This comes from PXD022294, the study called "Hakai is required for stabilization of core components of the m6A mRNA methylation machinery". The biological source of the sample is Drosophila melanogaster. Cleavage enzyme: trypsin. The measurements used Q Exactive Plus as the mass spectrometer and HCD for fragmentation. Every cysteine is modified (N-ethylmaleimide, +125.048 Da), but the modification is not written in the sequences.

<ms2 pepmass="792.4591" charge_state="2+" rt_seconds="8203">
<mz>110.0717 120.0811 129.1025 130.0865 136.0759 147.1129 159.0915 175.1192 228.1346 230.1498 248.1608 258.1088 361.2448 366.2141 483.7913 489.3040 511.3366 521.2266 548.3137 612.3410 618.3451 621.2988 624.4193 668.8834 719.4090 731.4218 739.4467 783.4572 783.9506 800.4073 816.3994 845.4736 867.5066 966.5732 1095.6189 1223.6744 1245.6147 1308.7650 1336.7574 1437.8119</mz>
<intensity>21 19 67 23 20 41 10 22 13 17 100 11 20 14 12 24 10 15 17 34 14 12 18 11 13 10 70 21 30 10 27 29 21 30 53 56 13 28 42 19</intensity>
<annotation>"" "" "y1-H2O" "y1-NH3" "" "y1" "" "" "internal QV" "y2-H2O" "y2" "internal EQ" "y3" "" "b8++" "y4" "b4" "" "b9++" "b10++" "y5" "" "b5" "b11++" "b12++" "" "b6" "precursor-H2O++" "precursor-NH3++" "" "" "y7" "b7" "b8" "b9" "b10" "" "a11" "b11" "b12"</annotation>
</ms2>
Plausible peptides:
* IRQLLDQVEQITK	99%
PTMs: none
Calculated monoisotopic mass: 1582.9043 Da
Mass error: -0.4 ppm
Backbone bonds with an ion: 9 of 12
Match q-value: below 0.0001
Order taken from the database: I1-L4